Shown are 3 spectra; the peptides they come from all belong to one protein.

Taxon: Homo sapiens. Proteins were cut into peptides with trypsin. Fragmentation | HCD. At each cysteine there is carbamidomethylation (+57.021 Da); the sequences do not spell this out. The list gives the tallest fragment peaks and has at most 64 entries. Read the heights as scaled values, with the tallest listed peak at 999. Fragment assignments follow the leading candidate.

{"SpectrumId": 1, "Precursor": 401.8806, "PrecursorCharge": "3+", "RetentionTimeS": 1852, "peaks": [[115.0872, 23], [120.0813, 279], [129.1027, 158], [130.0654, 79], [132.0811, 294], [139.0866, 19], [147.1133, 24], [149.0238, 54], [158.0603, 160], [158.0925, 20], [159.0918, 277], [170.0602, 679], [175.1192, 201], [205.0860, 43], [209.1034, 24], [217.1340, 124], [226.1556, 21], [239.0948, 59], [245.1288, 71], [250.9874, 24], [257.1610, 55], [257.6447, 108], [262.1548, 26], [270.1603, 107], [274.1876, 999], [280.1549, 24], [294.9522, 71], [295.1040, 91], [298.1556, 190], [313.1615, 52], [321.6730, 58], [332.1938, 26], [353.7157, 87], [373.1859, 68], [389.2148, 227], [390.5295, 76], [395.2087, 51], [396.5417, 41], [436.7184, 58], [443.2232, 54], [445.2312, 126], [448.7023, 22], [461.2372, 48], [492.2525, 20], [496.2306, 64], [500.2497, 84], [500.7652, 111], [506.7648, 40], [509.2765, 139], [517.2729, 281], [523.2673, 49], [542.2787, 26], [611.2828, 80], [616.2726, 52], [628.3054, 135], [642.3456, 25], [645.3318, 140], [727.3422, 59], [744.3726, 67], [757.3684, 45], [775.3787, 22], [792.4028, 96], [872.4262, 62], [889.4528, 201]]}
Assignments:
m/z 175.1192: y1
m/z 274.1876: y2
m/z 389.2148: y3
m/z 517.2729: y4
m/z 645.3318: y5
m/z 792.4028: y6
m/z 889.4528: y7
m/z 445.2312: y7 2+
m/z 509.2765: y8 2+
m/z 158.0925: b2 2+
m/z 280.1549: b4 2+
m/z 257.1610: y2-NH3
m/z 500.2497: y4-NH3
m/z 628.3054: y5-NH3
m/z 775.3787: y6-NH3
m/z 872.4262: y7-NH3
m/z 436.7184: y7-NH3 2+
m/z 500.7652: y8-NH3 2+
m/z 298.1556: b2-NH3
m/z 395.2087: b3-NH3
m/z 542.2787: b4-NH3
m/z 217.1340: int. PF-CO
m/z 226.1556: int. KP
m/z 245.1288: int. PF
m/z 373.1859: int. PFQ
m/z 616.2726: int. PFQQD
m/z 120.0813: imm(F)
m/z 159.0918: imm(W)
Interpretation: WKPFQQDVR
Estimated probability: 0.99

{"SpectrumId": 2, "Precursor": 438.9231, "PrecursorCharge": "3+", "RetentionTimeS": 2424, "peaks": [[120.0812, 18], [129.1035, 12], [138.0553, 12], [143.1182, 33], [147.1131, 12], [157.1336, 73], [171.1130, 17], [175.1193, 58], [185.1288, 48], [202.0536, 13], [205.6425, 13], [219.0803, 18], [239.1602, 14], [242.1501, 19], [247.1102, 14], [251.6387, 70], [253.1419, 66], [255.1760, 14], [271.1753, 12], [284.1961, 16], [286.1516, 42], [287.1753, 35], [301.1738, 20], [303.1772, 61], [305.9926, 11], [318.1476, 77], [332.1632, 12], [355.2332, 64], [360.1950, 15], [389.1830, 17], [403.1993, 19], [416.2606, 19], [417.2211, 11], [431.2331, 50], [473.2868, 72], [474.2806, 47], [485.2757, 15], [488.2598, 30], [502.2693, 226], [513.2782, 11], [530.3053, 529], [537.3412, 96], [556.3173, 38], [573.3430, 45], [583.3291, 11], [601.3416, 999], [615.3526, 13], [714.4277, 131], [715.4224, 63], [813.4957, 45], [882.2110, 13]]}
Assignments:
m/z 175.1193: y1
m/z 303.1772: y2
m/z 416.2606: y3
m/z 473.2868: y4
m/z 530.3053: y5
m/z 301.1738: y6 2+
m/z 813.4957: y8
m/z 185.1288: b2
m/z 284.1961: b3
m/z 355.2332: b4
m/z 502.2693: b5
m/z 601.3416: b6
m/z 714.4277: b7
m/z 286.1516: y2-NH3
m/z 513.2782: y5-NH3
m/z 537.3412: b6-CH4SO
m/z 583.3291: b6-H2O
m/z 157.1336: a2
m/z 573.3430: a6
m/z 143.1182: int. AV-CO
m/z 171.1130: int. AV
m/z 219.0803: int. AM[+15.9949]
m/z 242.1501: int. IQ
m/z 247.1102: int. M[+15.9949]V
m/z 318.1476: int. VAM[+15.9949]
m/z 360.1950: int. M[+15.9949]VL
m/z 389.1830: int. AVAM[+15.9949]
m/z 431.2331: int. AM[+15.9949]VL
Interpretation: LAVAM[+15.9949]VLAGGIQR
Estimated probability: 0.99

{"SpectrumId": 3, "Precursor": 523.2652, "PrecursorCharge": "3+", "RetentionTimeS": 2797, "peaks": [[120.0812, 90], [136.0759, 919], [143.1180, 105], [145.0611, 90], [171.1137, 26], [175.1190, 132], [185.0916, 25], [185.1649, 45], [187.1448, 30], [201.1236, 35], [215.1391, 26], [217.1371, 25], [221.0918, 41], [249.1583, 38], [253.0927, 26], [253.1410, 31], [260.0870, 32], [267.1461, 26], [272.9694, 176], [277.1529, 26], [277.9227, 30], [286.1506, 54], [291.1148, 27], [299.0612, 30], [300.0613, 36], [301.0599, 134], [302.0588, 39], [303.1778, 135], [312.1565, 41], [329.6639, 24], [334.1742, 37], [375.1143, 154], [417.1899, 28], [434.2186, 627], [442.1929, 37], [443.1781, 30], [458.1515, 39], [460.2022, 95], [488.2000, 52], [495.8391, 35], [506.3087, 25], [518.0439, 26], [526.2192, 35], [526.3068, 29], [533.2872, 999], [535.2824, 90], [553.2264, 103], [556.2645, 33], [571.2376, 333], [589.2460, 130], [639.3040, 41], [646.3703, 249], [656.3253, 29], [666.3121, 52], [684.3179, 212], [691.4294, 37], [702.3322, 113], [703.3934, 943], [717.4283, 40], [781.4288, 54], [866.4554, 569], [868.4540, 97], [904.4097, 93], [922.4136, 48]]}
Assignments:
m/z 175.1190: y1
m/z 303.1778: y2
m/z 434.2186: y3
m/z 533.2872: y4
m/z 267.1461: y4 2+
m/z 646.3703: y5
m/z 703.3934: y6
m/z 866.4554: y7
m/z 145.0611: b2
m/z 260.0870: b3
m/z 375.1143: b4
m/z 488.2000: b5
m/z 589.2460: b6
m/z 702.3322: b7
m/z 922.4136: b9
m/z 286.1506: y2-NH3
m/z 417.1899: y3-NH3
m/z 571.2376: b6-H2O
m/z 684.3179: b7-H2O
m/z 904.4097: b9-H2O
m/z 460.2022: a5
m/z 143.1180: int. GI-CO
m/z 171.1137: int. GI
m/z 187.1448: int. LT-CO
m/z 215.1391: int. LT
m/z 221.0918: int. YG
m/z 249.1583: int. IY-CO
m/z 277.1529: int. IY
m/z 334.1742: int. IYG
m/z 136.0759: imm(Y)
Interpretation: SGDDLTIYGIVMQR
Estimated probability: 0.99

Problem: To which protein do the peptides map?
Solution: DNA helicase MCM9 (MCM9, Q9NXL9).

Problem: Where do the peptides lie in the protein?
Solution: SGDDLTIYGIVMQR (234-247), WKPFQQDVR (248-256), LAVAMVLAGGIQR (322-334).

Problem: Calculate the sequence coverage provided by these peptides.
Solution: Coverage: 36 of 1143 residues, 3%.